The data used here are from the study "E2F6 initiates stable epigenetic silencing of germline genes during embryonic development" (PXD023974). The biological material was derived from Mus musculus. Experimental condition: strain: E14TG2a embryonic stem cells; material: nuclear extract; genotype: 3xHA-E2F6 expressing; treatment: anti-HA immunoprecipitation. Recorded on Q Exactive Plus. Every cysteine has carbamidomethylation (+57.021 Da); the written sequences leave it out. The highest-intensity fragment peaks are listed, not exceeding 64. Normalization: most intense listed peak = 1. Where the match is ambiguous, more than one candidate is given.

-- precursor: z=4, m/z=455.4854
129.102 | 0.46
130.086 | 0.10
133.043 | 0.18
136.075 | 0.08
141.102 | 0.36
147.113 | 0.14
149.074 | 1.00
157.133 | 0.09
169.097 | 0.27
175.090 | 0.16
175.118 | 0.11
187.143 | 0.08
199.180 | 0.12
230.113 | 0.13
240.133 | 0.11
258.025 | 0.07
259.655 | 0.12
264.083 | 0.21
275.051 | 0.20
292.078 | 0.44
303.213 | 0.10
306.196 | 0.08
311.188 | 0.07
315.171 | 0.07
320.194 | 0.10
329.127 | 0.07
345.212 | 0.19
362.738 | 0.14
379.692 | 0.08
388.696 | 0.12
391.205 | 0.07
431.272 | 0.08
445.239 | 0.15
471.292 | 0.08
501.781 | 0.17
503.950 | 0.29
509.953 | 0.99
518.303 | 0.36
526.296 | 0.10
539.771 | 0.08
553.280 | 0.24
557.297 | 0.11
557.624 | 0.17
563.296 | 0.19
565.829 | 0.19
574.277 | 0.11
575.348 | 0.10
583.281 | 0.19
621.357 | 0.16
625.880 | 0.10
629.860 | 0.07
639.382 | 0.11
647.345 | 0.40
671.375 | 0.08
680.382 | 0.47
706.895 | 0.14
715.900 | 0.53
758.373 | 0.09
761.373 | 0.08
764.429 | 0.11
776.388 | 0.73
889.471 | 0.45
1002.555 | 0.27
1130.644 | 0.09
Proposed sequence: MCPATQKLIEESQRK 0.99
Modified residues: only the fixed ones
From protein: Pinin (Pnn, O35691)
Protein positions: 247-261
Organism: Mus musculus
Order taken from the database: none
What each peak is: 147.113 [y1], 303.213 [y2], 431.272 [y3], 518.303 [y4], 259.655 [y4²⁺], 647.345 [y5], 776.388 [y6], 388.696 [y6²⁺], 889.471 [y7], 445.239 [y7²⁺], 1002.555 [y8], 501.781 [y8²⁺], 1130.644 [y9], 565.829 [y9²⁺], 629.860 [y10²⁺], 680.382 [y11²⁺], 715.900 [y12²⁺], 764.429 [y13²⁺], 509.953 [y13³⁺], 563.296 [y14³⁺], 292.078 [b2], 129.102 [y1-H2O], 130.086 [y1-NH3], 315.171 [y5-H2O²⁺], 758.373 [y6-H2O], 379.692 [y6-H2O²⁺], 671.375 [y11-H2O²⁺], 706.895 [y12-H2O²⁺], 264.083 [a2], 141.102 [int(PA-CO)], 169.097 [int(PA)], 230.113 [int(TQ)], 329.127 [int(CPA)], 471.292 [int(TQKL)], 526.296 [int(PATQK)], 639.382 [int(PATQKL)], 133.043 [imm. C(cam)]